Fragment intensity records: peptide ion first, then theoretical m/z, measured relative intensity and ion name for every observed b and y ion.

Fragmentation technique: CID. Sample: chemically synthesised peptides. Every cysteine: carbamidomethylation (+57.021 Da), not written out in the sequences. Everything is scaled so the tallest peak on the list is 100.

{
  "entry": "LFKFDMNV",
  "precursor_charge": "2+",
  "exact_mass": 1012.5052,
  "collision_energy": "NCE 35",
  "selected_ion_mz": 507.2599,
  "mzs": [232.129,261.160,363.170,377.184,389.255,391.699,448.720,450.718,478.197,536.323,625.265,651.350,753.360,782.391,896.433,900.428],
  "intensities": [13,32,10,1,11,3,78,2,5,5,23,15,100,30,30,13],
  "ion": ["y2","b2","y3","y6++","b3","b6++","b7++","y7++","y4","b4","y5","b5","y6","b6","b7","y7"]
}

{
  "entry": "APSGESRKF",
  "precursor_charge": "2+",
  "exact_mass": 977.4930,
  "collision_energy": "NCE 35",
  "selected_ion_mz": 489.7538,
  "mzs": [166.086,169.097,256.129,294.181,313.151,343.167,362.193,405.709,407.214,442.193,450.282,454.235,537.314,666.357,685.326,723.378,810.410,813.421],
  "intensities": [2,5,3,9,1,2,2,38,41,10,6,100,12,4,6,14,35,3],
  "ion": ["y1","b2","b3","y2","b4","b7++","y6++","y7++","b8++","b5","y3","y8++","y4","y5","b7","y6","y7","b8"]
}

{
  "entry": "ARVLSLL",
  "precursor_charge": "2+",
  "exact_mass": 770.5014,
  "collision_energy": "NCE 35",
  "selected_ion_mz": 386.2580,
  "mzs": [132.102,228.146,245.186,320.711,327.214,332.218,440.298,527.330,544.370,640.414],
  "intensities": [26,3,8,13,2,15,28,12,4,100],
  "ion": ["y1","b2","y2","b6++","b3","y3","b4","b5","y5","b6"]
}

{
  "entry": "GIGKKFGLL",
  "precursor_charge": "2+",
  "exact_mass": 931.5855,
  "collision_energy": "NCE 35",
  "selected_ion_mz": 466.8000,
  "mzs": [171.113,228.134,245.186,302.207,316.200,344.711,353.237,356.229,381.747,401.253,438.289,449.276,484.324,577.371,631.393,688.414,705.466,762.487,801.498],
  "intensities": [12,2,4,3,3,2,3,2,100,5,15,39,3,23,64,4,6,67,8],
  "ion": ["b2","b3","y2","y3","b6++","b7++","y6++","b4","y7++","b8++","y8++","y4","b5","y5","b6","b7","y6","y7","b8"]
}

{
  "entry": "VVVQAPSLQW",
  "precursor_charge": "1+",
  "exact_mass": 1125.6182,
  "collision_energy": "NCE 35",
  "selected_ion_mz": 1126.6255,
  "mzs": [426.271,497.308,594.361,630.325,681.393,701.362,794.477,829.420,922.536,928.489],
  "intensities": [7,9,1,84,2,31,49,16,100,17],
  "ion": ["b4","b5","b6","y5","b7","y6","b8","y7","b9","y8"]
}

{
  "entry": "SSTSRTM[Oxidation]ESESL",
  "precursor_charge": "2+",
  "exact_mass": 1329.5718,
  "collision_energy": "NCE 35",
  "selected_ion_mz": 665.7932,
  "mzs": [219.134,348.177,435.209,448.693,492.209,519.252,528.237,556.730,564.251,578.761,600.246,620.300,622.277,711.287,767.335,812.334,896.378,968.435,983.410,1055.467,1112.452,1156.515,1199.484],
  "intensities": [21,4,8,2,7,17,2,49,12,13,100,9,2,5,22,10,42,4,24,6,77,3,4],
  "ion": ["y2","y3","y4","b8++","b9++","b5","y9++","b10++","y5","y10++","b11++","b6","y11++","y6","b7","y7","b8","y8","b9","y9","b10","y10","b11"]
}

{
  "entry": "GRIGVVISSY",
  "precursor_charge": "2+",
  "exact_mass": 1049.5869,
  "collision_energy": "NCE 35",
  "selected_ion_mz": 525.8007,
  "mzs": [182.081,214.130,269.113,327.214,348.232,356.145,384.235,391.748,435.264,469.229,483.304,497.290,568.298,582.372,667.366,695.456,782.488,837.472,869.520],
  "intensities": [47,2,35,2,5,40,2,3,83,21,24,5,15,34,1,100,41,2,62],
  "ion": ["y1","b2","y2","b3","b7++","y3","b4","b8++","b9++","y4","b5","y9++","y5","b6","y6","b7","b8","y8","b9"]
}

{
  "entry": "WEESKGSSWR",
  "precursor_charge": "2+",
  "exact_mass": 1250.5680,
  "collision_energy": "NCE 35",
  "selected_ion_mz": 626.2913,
  "mzs": [316.129,360.693,361.198,404.209,445.172,446.196,448.230,468.730,532.204,533.252,535.262,539.235,592.284,660.299,717.320,720.379,804.352,807.411,891.384,936.453,1065.496,1077.464],
  "intensities": [21,3,5,4,13,4,8,22,9,17,12,5,100,6,3,19,2,50,3,57,6,8],
  "ion": ["b2","y6++","y2","y7++","b3","b8++","y3","y8++","b4","y9++","y4","b9++","y5","b5","b6","y6","b7","y7","b8","y8","y9","b9"]
}

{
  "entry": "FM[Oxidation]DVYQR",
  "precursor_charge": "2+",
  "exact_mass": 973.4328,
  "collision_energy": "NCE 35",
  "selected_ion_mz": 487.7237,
  "mzs": [175.119,295.111,303.178,410.138,414.189,466.241,509.206,565.309,672.270,680.336,800.328,827.372],
  "intensities": [20,19,7,16,11,37,10,13,2,100,2,6],
  "ion": ["y1","b2","y2","b3","y6++","y3","b4","y4","b5","y5","b6","y6"]
}

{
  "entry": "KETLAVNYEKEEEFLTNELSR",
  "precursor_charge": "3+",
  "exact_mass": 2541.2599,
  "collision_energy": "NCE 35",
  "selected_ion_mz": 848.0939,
  "mzs": [258.145,262.151,272.160,321.695,359.193,375.235,378.716,416.730,460.248,472.277,490.264,504.278,524.769,543.314,588.817,618.321,619.307,642.382,653.338,683.828,717.859,719.368,747.875,756.425,782.380,812.397,832.452,855.915,893.928,912.457,919.488,950.950,962.981,979.521,1000.484,1020.002,1036.003,1048.531,1084.523,1092.545,1108.563,1141.065,1143.068,1176.626,1184.581,1207.590,1237.606,1305.668,1366.649,1434.711,1494.743],
  "intensities": [5,4,3,7,4,10,1,4,5,8,4,11,4,8,4,32,16,25,18,15,11,100,34,23,59,73,92,12,15,44,14,40,21,60,21,22,30,25,19,19,27,38,36,11,25,66,15,5,12,7,4],
  "ion": ["b2","y2","b5++","b6++","b3","y3","b7++","y7++","b8++","b4","y8++","y4","b9++","b5","b10++","y5","y10++","b6","b11++","y11++","b12++","y6","y12++","b7","b13++","y13++","y7","b14++","y14++","b15++","b8","y15++","b16++","y8","y16++","b17++","y17++","b9","b18++","y18++","y9","b19++","y19++","b10","b20++","y20++","y10","b11","y11","b12","y12"]
}

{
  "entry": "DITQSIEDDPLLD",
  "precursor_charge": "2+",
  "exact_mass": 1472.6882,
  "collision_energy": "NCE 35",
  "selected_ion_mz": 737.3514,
  "mzs": [247.129,330.166,360.213,457.266,458.225,545.257,572.293,658.341,687.320,787.383,816.362,902.410,929.446,1016.478,1017.437,1144.537,1227.574,1245.584],
  "intensities": [3,38,3,7,9,7,14,43,33,7,100,13,6,12,14,6,25,3],
  "ion": ["y2","b3","y3","y4","b4","b5","y5","b6","y6","b7","y7","b8","y8","y9","b9","y10","b11","y11"]
}

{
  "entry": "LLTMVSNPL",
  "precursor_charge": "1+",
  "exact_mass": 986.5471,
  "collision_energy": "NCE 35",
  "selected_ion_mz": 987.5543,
  "mzs": [328.223,430.230,459.264,529.298,558.332,645.364,660.339,759.407,761.386,856.460,874.470],
  "intensities": [3,1,3,6,26,11,19,100,13,11,5],
  "ion": ["b3","y4","b4","y5","b5","b6","y6","b7","y7","b8","y8"]
}

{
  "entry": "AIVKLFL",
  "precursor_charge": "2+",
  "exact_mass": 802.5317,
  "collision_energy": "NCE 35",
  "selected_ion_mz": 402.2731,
  "mzs": [132.102,185.128,279.170,284.197,336.726,366.755,392.254,520.349,525.376,619.418,672.444],
  "intensities": [2,29,2,3,2,2,3,8,2,100,14],
  "ion": ["y1","b2","y2","b3","b6++","y6++","y3","y4","b5","y5","b6"]
}

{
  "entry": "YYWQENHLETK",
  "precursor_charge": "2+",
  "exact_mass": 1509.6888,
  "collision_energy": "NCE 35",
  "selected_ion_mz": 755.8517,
  "mzs": [248.160,327.134,377.203,490.287,511.212,513.213,567.754,592.788,627.346,632.275,641.272,674.320,682.799,741.389,770.314,870.432,884.357,998.490,1021.416,1134.500,1184.569,1263.543,1347.633,1364.591],
  "intensities": [12,8,8,12,2,8,1,100,10,2,6,24,1,22,3,36,2,35,14,20,40,45,1,7],
  "ion": ["y2","b2","y3","y4","b7++","b3","b8++","y9++","y5","b9++","b4","y10++","b10++","y6","b5","y7","b6","y8","b7","b8","y9","b9","y10","b10"]
}